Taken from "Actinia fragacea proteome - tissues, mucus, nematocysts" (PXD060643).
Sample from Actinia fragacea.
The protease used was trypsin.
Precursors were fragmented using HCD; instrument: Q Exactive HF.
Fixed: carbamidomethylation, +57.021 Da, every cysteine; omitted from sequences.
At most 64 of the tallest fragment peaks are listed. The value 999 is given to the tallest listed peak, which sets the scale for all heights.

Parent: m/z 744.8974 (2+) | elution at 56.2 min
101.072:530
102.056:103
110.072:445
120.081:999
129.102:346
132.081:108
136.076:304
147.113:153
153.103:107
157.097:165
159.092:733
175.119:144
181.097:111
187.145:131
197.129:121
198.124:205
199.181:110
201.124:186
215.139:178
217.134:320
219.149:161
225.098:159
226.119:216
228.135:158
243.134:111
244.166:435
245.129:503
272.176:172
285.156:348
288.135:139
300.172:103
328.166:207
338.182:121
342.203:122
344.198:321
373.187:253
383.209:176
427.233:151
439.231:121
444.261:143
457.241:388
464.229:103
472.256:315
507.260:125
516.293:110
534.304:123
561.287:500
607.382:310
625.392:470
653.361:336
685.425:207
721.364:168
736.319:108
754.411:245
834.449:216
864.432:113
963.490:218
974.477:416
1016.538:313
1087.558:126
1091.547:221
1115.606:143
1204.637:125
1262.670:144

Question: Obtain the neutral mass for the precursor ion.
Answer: (m/z − 1.00728) × 2 = 1487.780 Da.

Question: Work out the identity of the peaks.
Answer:
175.12 → y1
464.23 → y4
721.36 → y7
834.45 → y8
963.49 → y9
1091.55 → y10
1204.64 → y11
157.10 → b2
285.16 → b3
245.13 → y2-NH3
129.10 → a2
101.07 → imm. Q
102.06 → imm. E

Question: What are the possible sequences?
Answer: GVQLQELSAVAMSR (prob. 99%)

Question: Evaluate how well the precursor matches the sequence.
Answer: m/z (calc) = 744.8956; error = +2.4 ppm.

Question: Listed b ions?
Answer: b2 and b3.

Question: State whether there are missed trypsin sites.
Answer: No.